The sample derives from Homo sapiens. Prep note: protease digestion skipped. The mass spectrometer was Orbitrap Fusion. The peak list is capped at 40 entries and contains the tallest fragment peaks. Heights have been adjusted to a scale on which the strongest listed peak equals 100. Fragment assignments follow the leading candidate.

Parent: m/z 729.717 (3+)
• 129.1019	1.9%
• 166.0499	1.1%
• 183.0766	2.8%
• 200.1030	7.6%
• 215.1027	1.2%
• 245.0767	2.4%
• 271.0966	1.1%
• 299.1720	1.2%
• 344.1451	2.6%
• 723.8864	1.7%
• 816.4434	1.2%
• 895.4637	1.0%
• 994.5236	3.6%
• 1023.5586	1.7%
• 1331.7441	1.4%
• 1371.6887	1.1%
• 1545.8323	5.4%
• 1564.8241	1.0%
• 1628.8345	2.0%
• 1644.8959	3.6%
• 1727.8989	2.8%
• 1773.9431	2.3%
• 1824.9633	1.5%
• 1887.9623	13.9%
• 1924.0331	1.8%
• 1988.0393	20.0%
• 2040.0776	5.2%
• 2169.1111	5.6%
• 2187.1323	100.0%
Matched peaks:
183.0766  b2-NH3
200.1030  b2
299.1720  b3
344.1451  int VDE
723.8864  y12^2
816.4434  y7
994.5236  y17^2
1331.7441  y11
1371.6887  b12
1545.8323  y13
1644.8959  y14
1773.9431  y15
1824.9633  y16-CH4SO
1924.0331  y17-CH4SO
1988.0393  y17
2040.0776  b18
2187.1323  parent
Proposed sequence: AQVDEVVDIM[Oxidation]RVNVDKVLE [0.99]
PTMs: oxidation on M10; Molecular formula: C93H159N25O33S; Calculated monoisotopic mass: 2186.1253 Da; Matched intensity: 82%; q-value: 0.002; Protein: Vesicle-associated membrane protein 2 (VAMP2, P63027); Location: 37-55; Species: Homo sapiens; Neutral mass: 2186.129 Da